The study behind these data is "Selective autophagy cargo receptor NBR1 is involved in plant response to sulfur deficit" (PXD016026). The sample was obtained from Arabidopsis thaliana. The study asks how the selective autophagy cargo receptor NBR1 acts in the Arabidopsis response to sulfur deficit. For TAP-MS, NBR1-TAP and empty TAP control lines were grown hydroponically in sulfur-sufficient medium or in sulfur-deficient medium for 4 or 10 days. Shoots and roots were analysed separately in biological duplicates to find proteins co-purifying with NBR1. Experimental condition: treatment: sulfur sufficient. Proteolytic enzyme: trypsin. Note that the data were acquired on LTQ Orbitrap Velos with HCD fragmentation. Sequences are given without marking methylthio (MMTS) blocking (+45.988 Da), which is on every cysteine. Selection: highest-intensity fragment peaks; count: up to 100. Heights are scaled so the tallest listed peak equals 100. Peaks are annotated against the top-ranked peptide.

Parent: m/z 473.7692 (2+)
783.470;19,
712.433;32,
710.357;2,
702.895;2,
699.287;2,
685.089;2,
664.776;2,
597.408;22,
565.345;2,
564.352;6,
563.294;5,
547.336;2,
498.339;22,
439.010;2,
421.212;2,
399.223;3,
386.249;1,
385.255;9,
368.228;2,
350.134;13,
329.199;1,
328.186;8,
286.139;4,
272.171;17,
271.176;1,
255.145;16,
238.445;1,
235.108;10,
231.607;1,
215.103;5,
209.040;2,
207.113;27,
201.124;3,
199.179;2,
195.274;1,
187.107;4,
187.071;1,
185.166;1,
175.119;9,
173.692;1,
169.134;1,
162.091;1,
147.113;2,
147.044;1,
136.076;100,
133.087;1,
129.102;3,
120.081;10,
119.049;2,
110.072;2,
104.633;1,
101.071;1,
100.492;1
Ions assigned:
175.119 y(1) +R
272.171 y(2) +P
385.255 y(3) +I
498.339 y(4) +I
597.408 y(5) +V
712.433 y(6) +D
783.470 y(7) +A
235.108 b(2) +YA
350.134 b(3) +D
255.145 y(2)-17
368.228 y(3)-17
207.113 a(2)
187.071 internal AD
187.107 internal DV-28
215.103 internal DV
286.139 internal ADV
328.186 internal DVI
399.223 internal ADVI
136.076 Imm-Y
Best match: YADVIIPR 0.99
Chemical formula: C44H71N11O12 | Monoisotopic mass: 945.5284 Da | Share of listed intensity explained: 82% | Backbone bonds with an ion: 7 of 7 | Residues whose order the peaks leave open: none